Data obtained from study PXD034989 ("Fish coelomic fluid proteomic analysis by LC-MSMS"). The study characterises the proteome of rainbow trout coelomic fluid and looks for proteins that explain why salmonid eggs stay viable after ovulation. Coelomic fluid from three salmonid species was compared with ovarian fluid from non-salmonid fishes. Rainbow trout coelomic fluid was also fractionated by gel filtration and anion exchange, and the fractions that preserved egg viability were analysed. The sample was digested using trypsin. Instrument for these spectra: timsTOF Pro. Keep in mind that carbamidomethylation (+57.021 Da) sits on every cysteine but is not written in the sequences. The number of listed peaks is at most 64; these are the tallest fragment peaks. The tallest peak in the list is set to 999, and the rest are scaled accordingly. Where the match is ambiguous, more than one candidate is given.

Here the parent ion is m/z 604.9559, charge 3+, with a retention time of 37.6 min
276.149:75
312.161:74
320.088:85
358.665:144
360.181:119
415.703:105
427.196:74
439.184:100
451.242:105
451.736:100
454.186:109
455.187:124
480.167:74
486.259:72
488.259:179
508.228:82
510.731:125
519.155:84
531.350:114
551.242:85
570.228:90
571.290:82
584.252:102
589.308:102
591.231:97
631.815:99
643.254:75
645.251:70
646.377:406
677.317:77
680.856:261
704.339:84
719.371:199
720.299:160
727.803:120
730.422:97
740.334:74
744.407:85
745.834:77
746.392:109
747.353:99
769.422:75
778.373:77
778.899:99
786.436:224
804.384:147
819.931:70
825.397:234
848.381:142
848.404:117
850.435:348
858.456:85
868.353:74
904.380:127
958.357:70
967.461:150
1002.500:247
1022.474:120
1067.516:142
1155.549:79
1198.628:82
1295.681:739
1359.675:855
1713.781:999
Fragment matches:
531.350: y5
646.377: y6
850.435: y8
631.815: y12++
1359.675: y13
1713.781: y16
454.186: b4
551.242: b5
747.353: b7
848.404: b8
510.731: b10++
584.252: b11++
786.436: y8-CH4SO
1198.628: y12-CH4SO
1295.681: y13-CH4SO
415.703: b8-H2O++
320.088: internal-DGM(ox)
Interpretation: VCGHPPVTDGM(ox)DTLGLK
Confidence in the match: 99%
Mods: oxidation on M11
Chemical formula: C76H125N21O26S2
Share of listed intensity explained: 47%
Precursor neutral mass: 1811.846 Da
Residues whose order the peaks leave open: C2-H4, P6-V7, T13-K17